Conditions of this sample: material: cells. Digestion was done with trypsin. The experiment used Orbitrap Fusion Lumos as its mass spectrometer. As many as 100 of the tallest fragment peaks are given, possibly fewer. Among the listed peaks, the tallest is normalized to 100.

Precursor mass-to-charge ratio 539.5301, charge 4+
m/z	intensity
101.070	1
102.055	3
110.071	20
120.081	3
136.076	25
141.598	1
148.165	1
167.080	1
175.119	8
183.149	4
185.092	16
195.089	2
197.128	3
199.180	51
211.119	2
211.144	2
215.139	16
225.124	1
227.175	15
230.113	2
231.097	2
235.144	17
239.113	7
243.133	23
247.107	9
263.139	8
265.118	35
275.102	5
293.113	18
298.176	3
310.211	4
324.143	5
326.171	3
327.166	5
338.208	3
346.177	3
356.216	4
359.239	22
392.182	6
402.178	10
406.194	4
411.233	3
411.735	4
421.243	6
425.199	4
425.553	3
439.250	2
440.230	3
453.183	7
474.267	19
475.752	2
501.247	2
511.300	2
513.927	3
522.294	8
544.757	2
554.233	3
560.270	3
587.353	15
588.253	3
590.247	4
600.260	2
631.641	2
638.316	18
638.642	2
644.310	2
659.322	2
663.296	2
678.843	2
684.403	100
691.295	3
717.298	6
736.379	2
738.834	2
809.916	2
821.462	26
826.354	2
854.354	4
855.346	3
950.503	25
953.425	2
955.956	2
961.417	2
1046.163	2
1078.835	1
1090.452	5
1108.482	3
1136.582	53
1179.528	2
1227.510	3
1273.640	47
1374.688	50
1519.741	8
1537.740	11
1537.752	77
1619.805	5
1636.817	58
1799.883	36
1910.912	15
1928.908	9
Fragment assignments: {"y6": 684.403, "y12": 1537.752, "y13": 1636.817, "y9": 1136.582, "a2": 199.180, "y11": 1374.688, "y10": 1273.640, "y14": 1799.883, "internal-YT": 265.118, "y7": 821.462, "y8": 950.503, "imm(Y)": 136.076, "internal-LE": 243.133, "y3": 359.239, "imm(H)": 110.071, "y4": 474.267, "internal-EY": 293.113, "internal-YV-CO": 235.144, "internal-LE-CO": 215.139, "y15-H2O": 1910.912, "y5": 587.353, "b2": 227.175, "internal-YTH": 402.178, "internal-YT-H2O": 247.107, "y15": 1928.908, "internal-YV": 263.139, "y12-H2O": 1519.741, "y1": 175.119, "internal-TH": 239.113, "internal-EYV": 392.182, "internal-HW": 324.143, "y13-NH3": 1619.805, "internal-EY-H2O": 275.102, "b3": 356.216, "internal-PL-CO": 183.149, "internal-LEY": 406.194, "internal-HWEH": 590.247, "internal-THWE": 554.233, "internal-PLD": 326.171, "y7 2+": 411.233, "imm(E)": 102.055, "b3-H2O": 338.208, "internal-YTHW": 588.253, "y8 2+": 475.752, "internal-TH-CO": 211.119, "internal-VYTH": 501.247, "y11-H2O 2+": 678.843, "y15-H2O 2+": 955.956, "y13-H2O 2+": 809.916, "internal-PL": 211.144, "internal-LE-H2O": 225.124}
Proposed sequence: LLEYVYTHWEHPLDALR
Confidence in the match: 99%
Modified residues: none | Elemental formula: C102H147N25O27 | Mass error: +0.7 ppm | Intensity explained: 84% | Backbone bonds with an ion: 14 of 16 | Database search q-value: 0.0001 | Observed mass: 2154.091 Da | Order not shown by the fragments: A15-L16